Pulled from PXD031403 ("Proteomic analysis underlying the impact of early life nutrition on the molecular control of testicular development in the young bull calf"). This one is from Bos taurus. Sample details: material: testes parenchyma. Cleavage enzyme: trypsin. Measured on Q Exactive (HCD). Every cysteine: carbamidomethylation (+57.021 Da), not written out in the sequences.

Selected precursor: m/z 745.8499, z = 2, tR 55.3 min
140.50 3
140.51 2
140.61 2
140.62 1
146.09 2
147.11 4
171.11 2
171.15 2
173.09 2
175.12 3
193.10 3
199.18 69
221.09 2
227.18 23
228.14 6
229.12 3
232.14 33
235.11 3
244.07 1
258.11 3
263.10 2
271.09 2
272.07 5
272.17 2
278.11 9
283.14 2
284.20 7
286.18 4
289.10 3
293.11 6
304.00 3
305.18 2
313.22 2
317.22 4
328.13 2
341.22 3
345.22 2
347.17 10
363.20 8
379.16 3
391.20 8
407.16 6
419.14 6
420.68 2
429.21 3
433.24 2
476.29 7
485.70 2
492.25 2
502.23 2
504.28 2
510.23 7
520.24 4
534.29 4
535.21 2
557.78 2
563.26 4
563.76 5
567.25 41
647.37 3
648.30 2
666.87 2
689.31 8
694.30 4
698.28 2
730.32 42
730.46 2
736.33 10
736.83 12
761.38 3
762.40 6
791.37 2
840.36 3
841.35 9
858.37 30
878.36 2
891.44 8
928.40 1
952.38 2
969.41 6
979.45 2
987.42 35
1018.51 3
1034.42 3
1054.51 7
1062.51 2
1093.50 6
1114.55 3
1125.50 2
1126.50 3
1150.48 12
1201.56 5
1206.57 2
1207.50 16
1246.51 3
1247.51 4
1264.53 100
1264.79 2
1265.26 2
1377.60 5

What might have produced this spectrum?
LLGGYEQYGYDGR - 0.99

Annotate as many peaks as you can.
1264.53 y11 | 199.18 a2 | 730.32 y6 | 567.25 y5 | 987.42 y8 | 232.14 y2 | 858.37 y7 | 227.18 b2 | 1207.50 y10 | 1150.48 y9 | 347.17 y3 | 278.11 int. GGY | 841.35 y7-NH3 | 391.20 int. LGGY | 689.31 y12²⁺ | 476.29 a5 | 284.20 b3 | 510.23 y4 | 969.41 y8-H2O | 293.11 int. YE | 407.16 int. GGYE | 228.14 int. LGG | 1377.60 y12 | 1247.51 y11-NH3 | 341.22 b4 | 1246.51 y11-H2O | 175.12 y1 | 840.36 y7-H2O | 193.10 int. GY-CO | 258.11 int. EQ | 761.38 b7 | 171.11 int. LG | 504.28 b5 | 313.22 a4 | 221.09 int. GY | 420.68 y7-H2O²⁺ | 485.70 y8-NH3²⁺
Likely interfering peptide: QCFYEDITQGTK [z=2] - 147.11 y1 | 289.10 b2 | 305.18 y3 | 534.29 y5 | 647.37 y6 | 762.40 y7 | 891.44 y8 | 1054.51 y9